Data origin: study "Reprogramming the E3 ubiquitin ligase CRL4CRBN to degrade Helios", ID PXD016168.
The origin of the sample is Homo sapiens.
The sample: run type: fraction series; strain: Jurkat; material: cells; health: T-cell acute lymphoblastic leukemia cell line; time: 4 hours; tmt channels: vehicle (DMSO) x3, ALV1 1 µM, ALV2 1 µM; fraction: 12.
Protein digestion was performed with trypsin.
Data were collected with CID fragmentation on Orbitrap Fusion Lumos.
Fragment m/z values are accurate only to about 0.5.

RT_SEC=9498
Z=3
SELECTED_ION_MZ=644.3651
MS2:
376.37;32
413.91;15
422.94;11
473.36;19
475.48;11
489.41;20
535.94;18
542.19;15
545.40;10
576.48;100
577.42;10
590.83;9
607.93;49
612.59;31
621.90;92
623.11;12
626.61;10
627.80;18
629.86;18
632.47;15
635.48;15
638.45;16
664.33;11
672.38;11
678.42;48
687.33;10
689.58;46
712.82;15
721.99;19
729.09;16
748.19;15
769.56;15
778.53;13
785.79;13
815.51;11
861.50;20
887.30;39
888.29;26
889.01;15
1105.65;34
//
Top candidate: [+229.1629]-QETWSPFHISLK[+229.1629], very high
Mods: a TMT 6/10/11-plex tag on the N-terminus and a TMT 6/10/11-plex tag on K12
Bonds covered: 7 of 11
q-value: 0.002
Protein match: Chromatin-remodeling ATPase INO80 (INO80, Q9ULG1)
Protein positions: 825-836
Taxon: Homo sapiens
Precursor neutral mass: 1930.073 Da
Matched peaks: 376.37: y1, 413.91: y5(2+), 489.41: y2, 535.94: y7(2+), 576.48: y3, 577.42: y3 13C, 621.90: b8(2+), 638.45: prec-H2O(3+), 672.38: y9(2+), 678.42: b9(2+), 689.58: y4, 721.99: b10(2+), 769.56: b11-H2O(2+), 778.53: b11(2+) or y11-H2O(2+), 861.50: b5, 1105.65: b7